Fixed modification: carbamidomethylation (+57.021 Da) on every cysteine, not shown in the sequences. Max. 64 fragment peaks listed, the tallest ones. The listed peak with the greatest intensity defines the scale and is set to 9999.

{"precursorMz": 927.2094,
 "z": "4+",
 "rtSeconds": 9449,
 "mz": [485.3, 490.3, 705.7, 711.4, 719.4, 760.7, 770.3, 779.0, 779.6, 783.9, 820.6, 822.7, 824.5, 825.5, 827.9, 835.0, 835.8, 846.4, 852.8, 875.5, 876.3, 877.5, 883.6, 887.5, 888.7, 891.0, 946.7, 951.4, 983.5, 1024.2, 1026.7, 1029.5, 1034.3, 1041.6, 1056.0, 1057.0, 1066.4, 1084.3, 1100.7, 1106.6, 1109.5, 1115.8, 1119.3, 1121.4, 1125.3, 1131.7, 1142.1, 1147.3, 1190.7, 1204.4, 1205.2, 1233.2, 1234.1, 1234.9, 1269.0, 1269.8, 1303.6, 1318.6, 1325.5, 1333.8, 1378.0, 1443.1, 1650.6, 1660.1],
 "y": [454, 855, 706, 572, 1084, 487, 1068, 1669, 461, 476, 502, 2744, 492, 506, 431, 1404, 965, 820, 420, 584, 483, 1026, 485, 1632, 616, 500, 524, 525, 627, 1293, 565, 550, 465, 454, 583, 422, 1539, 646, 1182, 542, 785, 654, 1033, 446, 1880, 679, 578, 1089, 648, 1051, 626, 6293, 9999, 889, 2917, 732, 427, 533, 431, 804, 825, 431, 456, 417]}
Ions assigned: 490.3 -> y4; 719.4 -> y6; 779.0 -> b14(2+); 1041.6 -> b19(2+); 1066.4 -> y29(3+) or y20-H2O(2+); 1109.5 -> y10; 1325.5 -> y12; 1378.0 -> y25(2+) or b26(2+)
Leading candidate: GQEPPTDILKQDSFPVSLEQAVTDSAMTTQTLEK as its M+1 isotope (30%); or GQEPPTDILKQDSFPVSLEQ[Deamidated]AVTDSAMTTQTLEK (25%); or GQEPPTDILKQ[Deamidated]DSFPVSLEQAVTDSAMTTQTLEK (15%); or GQ[Deamidated]EPPTDILKQDSFPVSLEQAVTDSAMTTQTLEK (15%)

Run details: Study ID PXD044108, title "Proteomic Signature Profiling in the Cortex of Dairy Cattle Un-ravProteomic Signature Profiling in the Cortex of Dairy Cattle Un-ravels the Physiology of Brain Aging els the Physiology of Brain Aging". Sample: Bos taurus. Digested with trypsin. Spectra were acquired by CID fragmentation; the instrument was LTQ Orbitrap. Fragment tolerance: 0.5 m/z.